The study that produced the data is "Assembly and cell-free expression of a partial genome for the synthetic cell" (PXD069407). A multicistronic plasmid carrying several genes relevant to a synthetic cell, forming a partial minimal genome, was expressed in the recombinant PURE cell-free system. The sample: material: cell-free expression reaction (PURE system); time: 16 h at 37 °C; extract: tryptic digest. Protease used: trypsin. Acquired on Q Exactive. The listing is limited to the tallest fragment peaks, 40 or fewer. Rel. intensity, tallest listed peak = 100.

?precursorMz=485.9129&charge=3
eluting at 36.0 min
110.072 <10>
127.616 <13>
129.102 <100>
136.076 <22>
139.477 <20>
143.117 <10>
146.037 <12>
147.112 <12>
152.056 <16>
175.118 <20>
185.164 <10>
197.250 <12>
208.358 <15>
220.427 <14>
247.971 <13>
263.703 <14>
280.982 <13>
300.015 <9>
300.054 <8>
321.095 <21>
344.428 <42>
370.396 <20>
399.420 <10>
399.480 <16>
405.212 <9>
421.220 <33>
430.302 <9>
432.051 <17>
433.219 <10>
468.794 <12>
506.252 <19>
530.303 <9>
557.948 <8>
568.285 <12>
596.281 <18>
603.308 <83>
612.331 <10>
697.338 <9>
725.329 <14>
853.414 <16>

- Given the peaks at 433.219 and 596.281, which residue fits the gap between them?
  Difference 163.062, in line with tyrosine (Y) (residue mass 163.063).

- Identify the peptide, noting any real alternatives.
  REFYEKPTTER, probability 99%

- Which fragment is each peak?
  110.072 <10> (unknown)
127.616 <13> (unknown)
129.102 <100> (unknown)
136.076 <22> (imm(Y))
139.477 <20> (unknown)
143.117 <10> (unknown)
146.037 <12> (unknown)
147.112 <12> (unknown)
152.056 <16> (unknown)
175.118 <20> (y1)
185.164 <10> (unknown)
197.250 <12> (unknown)
208.358 <15> (unknown)
220.427 <14> (unknown)
247.971 <13> (unknown)
263.703 <14> (unknown)
280.982 <13> (unknown)
300.015 <9> (unknown)
300.054 <8> (unknown)
321.095 <21> (unknown)
344.428 <42> (unknown)
370.396 <20> (unknown)
399.420 <10> (unknown)
399.480 <16> (unknown)
405.212 <9> (y3)
421.220 <33> (unknown)
430.302 <9> (unknown)
432.051 <17> (unknown)
433.219 <10> (b3)
468.794 <12> (unknown)
506.252 <19> (y4)
530.303 <9> (unknown)
557.948 <8> (unknown)
568.285 <12> (b9-NH3++)
596.281 <18> (b4)
603.308 <83> (y5)
612.331 <10> (unknown)
697.338 <9> (unknown)
725.329 <14> (b5)
853.414 <16> (b6)

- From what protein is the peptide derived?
  Small ribosomal subunit protein bS21 (rpsU, P68681, Escherichia coli), residues 35 to 45.